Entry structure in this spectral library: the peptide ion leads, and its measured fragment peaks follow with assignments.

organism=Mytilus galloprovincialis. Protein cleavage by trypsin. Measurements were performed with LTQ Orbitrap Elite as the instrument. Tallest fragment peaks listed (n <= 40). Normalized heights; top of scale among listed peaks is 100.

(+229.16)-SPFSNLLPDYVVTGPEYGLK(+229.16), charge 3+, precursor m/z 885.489
136.076 20 Imm-Y
183.149 17
213.087 50
230.170 75 intact tag
251.247 49
253.242 100
255.249 59
255.261 77
257.255 31
257.268 32
261.269 33
317.202 20 b1
376.152 24 int. PDY
376.276 38 y1
463.308 28
546.383 60 y3
594.347 15
625.063 15
665.387 18
709.445 28 y4
751.230 16
762.396 87 b5
847.486 37 a6
875.482 89 b6
935.532 22 y6
988.567 28 b7
992.557 32 y7
1081.890 17
1093.602 27 y8
1164.017 16
1255.792 16
1290.773 19
1313.412 17
1348.195 17
1359.589 16
1362.308 18
1413.278 21
1493.723 17
1558.471 16
1900.503 20
Reliability: near certain

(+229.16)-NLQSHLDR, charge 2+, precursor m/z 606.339
110.071 72 Imm-H
158.093 14 y1-NH3
175.119 98 y1
225.098 19
230.170 74 intact tag
251.150 14
251.248 90
253.241 79
253.254 90
255.248 92
255.261 73
257.255 75
259.262 60
259.274 100
290.145 13 y2
316.219 16 a1
338.181 11 int. SHL
344.213 51 b1
391.230 15
429.301 19 a2
431.282 14
457.297 28 b2
504.333 20
523.261 11 y4-NH3
585.356 43 b3
627.323 13 y5
644.394 12 a4
654.377 10 b4-H2O
672.388 70 b4
809.442 10 b5
868.459 12 y7
982.501 12
990.551 11
991.567 15
1037.539 15
1053.539 20
1054.539 63
1056.548 46
1146.686 27
1211.671 35 parent
Reliability: near certain

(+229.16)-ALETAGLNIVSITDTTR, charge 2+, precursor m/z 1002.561
110.070 14
175.119 41 y1
200.139 9 int. LN-CO
228.134 17 int. LN
230.169 100 intact tag
253.241 77
253.253 53
255.248 62
255.260 58
257.267 64
259.140 12 y2-NH3
259.274 80
261.268 80
273.212 48 a1
276.166 14 y2
285.155 16 int. GLN
301.207 96 b1
333.188 14
377.213 75 y3
386.295 24 a2
414.290 44 b2
515.339 14 a3
527.375 15
543.333 51 b3
616.385 13 a4
644.380 35 b4
706.371 8 y6
715.415 18 b5
772.438 62 b6
793.397 12 y7
885.519 18 b7
999.562 52 b8
1119.595 14 y10
1462.775 14
1590.816 22 y15
1703.894 15
1704.127 13
1845.972 16
1846.955 21
1848.970 25
Reliability: near certain